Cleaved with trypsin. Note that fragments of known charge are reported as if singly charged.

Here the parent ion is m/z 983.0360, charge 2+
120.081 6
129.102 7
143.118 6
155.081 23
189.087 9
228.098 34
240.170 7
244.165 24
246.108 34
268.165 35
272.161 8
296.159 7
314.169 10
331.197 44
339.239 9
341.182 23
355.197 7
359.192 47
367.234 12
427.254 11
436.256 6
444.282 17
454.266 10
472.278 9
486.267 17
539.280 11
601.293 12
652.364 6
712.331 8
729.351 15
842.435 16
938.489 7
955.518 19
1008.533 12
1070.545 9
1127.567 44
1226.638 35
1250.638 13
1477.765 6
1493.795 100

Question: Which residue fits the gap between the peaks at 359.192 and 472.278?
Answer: Between the peaks lies a gap of 113.086, matching leucine or isoleucine (L/I), for which the residue mass is 113.084.

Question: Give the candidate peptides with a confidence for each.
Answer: STGLLPGIVGDLLQDNQPK
Reliability: almost certain

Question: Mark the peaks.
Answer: 244.17 (y2 +PK) | 486.27 (y4 +NQ) | 601.29 (y5 +D) | 729.35 (y6 +Q) | 842.44 (y7 +L) | 955.52 (y8 +L) | 1070.55 (y9 +D) | 1127.57 (y10 +G) | 1226.64 (y11 +V) | 1493.80 (y14 +PGI) | 189.09 (b2 +ST) | 246.11 (b3 +G) | 359.19 (b4 +L) | 472.28 (b5 +L) | 129.10 (y1-H2O) | 355.20 (y3-NH3) | 712.33 (y6-NH3) | 938.49 (y8-NH3) | 228.10 (b3-H2O) | 341.18 (b4-H2O) | 454.27 (b5-H2O) | 331.20 (a4) | 444.28 (a5) | 155.08 (PG internal) | 268.17 (LPG internal) | 272.16 (TGL internal) | 367.23 (PGIV internal) | 539.28 (PGIVGD internal)

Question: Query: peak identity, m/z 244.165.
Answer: The identity of the m/z 244.165 peak is y2: the last 2 residues (PK), charge 1+.

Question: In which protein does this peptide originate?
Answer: phospholipase A2 (LOC118272510, A0A9R0EV74, Spodoptera frugiperda), residues 256 to 274.

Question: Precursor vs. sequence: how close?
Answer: Calc. m/z 983.0362, error -0.2 ppm.